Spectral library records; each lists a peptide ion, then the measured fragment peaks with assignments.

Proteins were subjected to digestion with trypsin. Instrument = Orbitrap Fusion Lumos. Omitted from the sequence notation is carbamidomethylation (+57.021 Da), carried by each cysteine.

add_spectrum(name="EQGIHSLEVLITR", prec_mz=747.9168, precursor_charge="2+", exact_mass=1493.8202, peaks=[(102.055, 1, "a(1)"), (110.071, 20, "Imm-H"), (112.039, 1), (120.081, 1), (129.066, 4), (129.102, 2), (143.118, 4), (147.076, 2), (147.113, 3), (156.076, 1), (158.092, 1, "y(1)-NH3"), (175.118, 7, "y(1)"), (178.191, 2), (212.103, 2), (214.082, 1), (217.133, 6), (222.087, 1), (223.071, 1), (225.098, 5, "int(HS)"), (226.082, 5), (240.097, 9, "b(2)-H2O"), (241.080, 1, "b(2)-NH3"), (244.092, 2), (245.128, 8), (258.108, 5, "b(2)"), (259.138, 3, "y(2)-NH3"), (260.197, 6), (276.165, 5, "y(2)"), (297.119, 20, "b(3)-H2O"), (308.171, 2, "int(GIH)"), (313.150, 6), (315.129, 14, "b(3)"), (330.168, 2), (341.145, 24), (358.212, 6), (359.171, 1), (364.197, 1), (365.180, 2), (382.208, 8), (389.248, 4, "y(3)"), (400.221, 4, "a(4)"), (410.200, 1, "b(4)-H2O"), (428.211, 2, "b(4)"), (429.233, 1, "int(SLEV)"), (443.191, 2), (460.218, 15), (467.226, 2, "int(HSLE)"), (471.186, 4), (488.213, 20), (490.271, 1), (502.334, 8, "y(4)"), (504.318, 25), (519.263, 5), (537.277, 4, "a(5)"), (542.315, 1), (547.263, 8, "b(5)-H2O"), (565.270, 5, "b(5)"), (566.284, 2), (590.854, 1, "y(10) 2+"), (601.304, 2), (601.403, 9, "y(5)"), (601.848, 2), (606.303, 2), (607.288, 1), (616.279, 2), (618.360, 1), (634.293, 5, "b(6)-H2O"), (652.301, 3, "b(6)"), (666.373, 1), (679.372, 2), (683.397, 1, "y(12) 2+"), (683.889, 1), (688.872, 1), (721.394, 1), (729.388, 2), (729.900, 10), (730.438, 21, "y(6)"), (736.396, 1), (765.387, 1, "b(7)"), (843.528, 26, "y(7)"), (876.415, 4, "b(8)-H2O"), (894.443, 2), (895.434, 1), (912.552, 4, "y(8)-H2O"), (930.560, 75, "y(8)"), (940.543, 2), (975.483, 3, "b(9)-H2O"), (993.491, 4, "b(9)"), (1049.605, 23, "y(9)-H2O"), (1067.618, 100, "y(9)"), (1088.582, 2, "b(10)-H2O"), (1106.578, 2, "b(10)"), (1152.663, 2), (1180.694, 4, "y(10)"), (1201.651, 1, "b(11)-H2O"), (1219.711, 4, "y(11)-H2O"), (1237.722, 24, "y(11)"), (1329.751, 2), (1347.763, 11, "y(12)-H2O"), (1476.814, 61)])
Match probability: 99%